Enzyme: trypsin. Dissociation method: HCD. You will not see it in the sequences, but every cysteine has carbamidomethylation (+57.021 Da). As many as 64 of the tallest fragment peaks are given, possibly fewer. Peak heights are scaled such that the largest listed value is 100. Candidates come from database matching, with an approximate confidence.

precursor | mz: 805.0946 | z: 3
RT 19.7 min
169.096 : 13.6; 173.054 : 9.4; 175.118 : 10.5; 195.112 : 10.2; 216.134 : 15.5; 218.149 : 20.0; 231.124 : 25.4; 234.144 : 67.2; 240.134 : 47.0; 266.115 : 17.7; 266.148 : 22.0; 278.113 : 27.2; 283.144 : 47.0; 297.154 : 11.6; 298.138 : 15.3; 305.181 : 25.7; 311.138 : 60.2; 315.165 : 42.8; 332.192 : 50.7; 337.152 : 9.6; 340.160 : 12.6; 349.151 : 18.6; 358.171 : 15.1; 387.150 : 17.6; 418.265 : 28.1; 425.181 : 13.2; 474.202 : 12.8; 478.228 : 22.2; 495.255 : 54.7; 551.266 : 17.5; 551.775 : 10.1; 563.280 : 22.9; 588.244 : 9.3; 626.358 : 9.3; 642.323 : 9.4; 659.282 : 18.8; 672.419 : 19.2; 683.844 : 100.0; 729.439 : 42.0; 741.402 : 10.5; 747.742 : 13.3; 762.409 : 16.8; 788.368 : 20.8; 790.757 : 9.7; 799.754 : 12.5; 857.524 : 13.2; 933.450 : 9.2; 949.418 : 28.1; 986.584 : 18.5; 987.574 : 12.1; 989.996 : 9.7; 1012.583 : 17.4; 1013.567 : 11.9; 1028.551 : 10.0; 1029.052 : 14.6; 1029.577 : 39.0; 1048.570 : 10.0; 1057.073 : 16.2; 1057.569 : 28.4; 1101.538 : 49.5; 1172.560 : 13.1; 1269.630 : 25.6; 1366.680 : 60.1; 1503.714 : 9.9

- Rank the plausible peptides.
  1. [Carbamyl]-EKGPTLLKHPPAPAEPSSDLASK 0.99

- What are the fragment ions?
  173.054 (b1), 216.134 (y2-18), 234.144 (y2), 240.134 (int(APA)), 266.148 (int(PPA)), 298.138 (int(PAE)), 305.181 (y3), 340.160 (b3-18), 358.171 (b3), 387.150 (int(PSSD)), 418.265 (y4), 563.280 (int(PPAPAE)), 683.844 (y14^2), 747.742 (y22^3), 933.450 (y9), 989.996 (b19-17^2), 1028.551 (y20^2), 1029.052 (y20^2+i), 1029.577 (b9-18), 1057.073 (y21^2), 1057.569 (y21^2+i), 1101.538 (y11), 1269.630 (y13), 1366.680 (y14)